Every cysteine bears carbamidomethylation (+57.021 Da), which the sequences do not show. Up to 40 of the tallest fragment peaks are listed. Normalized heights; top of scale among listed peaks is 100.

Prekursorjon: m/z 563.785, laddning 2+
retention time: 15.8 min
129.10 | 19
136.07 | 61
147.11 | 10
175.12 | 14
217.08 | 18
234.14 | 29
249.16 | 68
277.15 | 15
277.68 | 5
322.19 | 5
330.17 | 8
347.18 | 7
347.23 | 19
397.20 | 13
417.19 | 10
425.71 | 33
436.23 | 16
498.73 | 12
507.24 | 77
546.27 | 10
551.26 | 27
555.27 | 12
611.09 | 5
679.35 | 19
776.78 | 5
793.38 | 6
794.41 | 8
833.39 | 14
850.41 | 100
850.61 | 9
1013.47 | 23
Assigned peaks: y7+ = 850.41, y8++ = 507.24, a2+ = 249.16, Imm-Y = 136.07, y7++ = 425.71, y4+ = 551.26, y8+ = 1013.47, y5+ = 679.35, y3+ = 436.23, b2+ = 277.15, y7-NH3+ = 833.39, y1+ = 175.12, y6++ = 397.20, precursor-NH3++ = 555.27, y8-NH3++ = 498.73, y7-NH3++ = 417.19, y6+ = 793.38, y2+ = 322.19
Leading candidate: LYGNKDNFR, 99%
Elemental formula: C50H75N15O15
Calculated monoisotopic mass: 1125.5567 Da
Matched intensity: 78%
Cleavages seen: 8 of 8
Neutral mass: 1125.555 Da
Order not shown by the fragments: none

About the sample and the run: The biological source of the sample is Caenorhabditis elegans. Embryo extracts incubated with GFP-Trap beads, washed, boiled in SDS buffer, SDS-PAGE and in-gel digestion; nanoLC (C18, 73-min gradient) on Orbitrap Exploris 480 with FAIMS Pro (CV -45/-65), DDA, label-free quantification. Recorded for this sample: material: embryos; treatment: heat stress (26 °C); extract: GFP-Trap immunoprecipitation. Digestion was done with trypsin. Fragment spectra were generated by HCD and measured on Orbitrap Exploris 480.